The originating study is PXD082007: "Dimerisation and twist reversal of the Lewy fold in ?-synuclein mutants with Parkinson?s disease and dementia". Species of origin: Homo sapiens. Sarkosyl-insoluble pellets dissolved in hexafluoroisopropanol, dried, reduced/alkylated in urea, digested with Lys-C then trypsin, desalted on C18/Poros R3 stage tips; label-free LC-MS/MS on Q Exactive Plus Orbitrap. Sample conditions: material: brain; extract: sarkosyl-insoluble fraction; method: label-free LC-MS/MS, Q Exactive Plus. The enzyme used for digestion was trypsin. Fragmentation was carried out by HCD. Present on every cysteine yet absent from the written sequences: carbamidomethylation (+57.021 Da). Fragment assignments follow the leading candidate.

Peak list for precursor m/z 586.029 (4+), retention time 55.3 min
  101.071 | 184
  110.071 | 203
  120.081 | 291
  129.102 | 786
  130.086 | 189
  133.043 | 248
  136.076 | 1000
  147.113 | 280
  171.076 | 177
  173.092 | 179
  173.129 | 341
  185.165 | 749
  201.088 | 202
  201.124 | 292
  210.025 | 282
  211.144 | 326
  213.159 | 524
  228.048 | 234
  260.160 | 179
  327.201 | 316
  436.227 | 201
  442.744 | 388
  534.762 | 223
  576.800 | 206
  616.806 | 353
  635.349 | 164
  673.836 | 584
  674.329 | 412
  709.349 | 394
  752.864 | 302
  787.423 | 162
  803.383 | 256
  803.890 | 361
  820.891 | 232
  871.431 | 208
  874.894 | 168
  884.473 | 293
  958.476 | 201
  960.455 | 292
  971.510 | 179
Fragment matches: 147.113 [y1+]; 635.349 [y6+]; 616.806 [y11++]; 673.836 [y12++]; 709.349 [y13++]; 752.864 [y14++]; 803.383 [y15++]; 213.159 [b2+]; 129.102 [y1-H2O+]; 130.086 [y1-NH3+]; 534.762 [y10-NH3++]; 874.894 [y16-NH3++]; 185.165 [a2+]; 173.092 [EA-CO internal]; 201.088 [EA internal]; 101.071 [imm Q]; 110.071 [imm H]; 120.081 [imm F]; 133.043 [imm C(cam)]; 136.076 [imm Y]; 803.890 [y15++ M+1]
Sequence: VIEAYCTSANFQQGHGSSTRK
Confidence: probable, 90%
Other contenders: none found
PTMs: only the fixed ones
Calculated mass: 2340.0917 Da
Share of listed intensity explained: 61%
Backbone bonds with an ion: 8 of 20
Source protein: Rho guanine nucleotide exchange factor 6 (ARHGEF6, Q15052)
Residues whose order the peaks leave open: V1-I2, E3-C6, F11-H15, G16-R20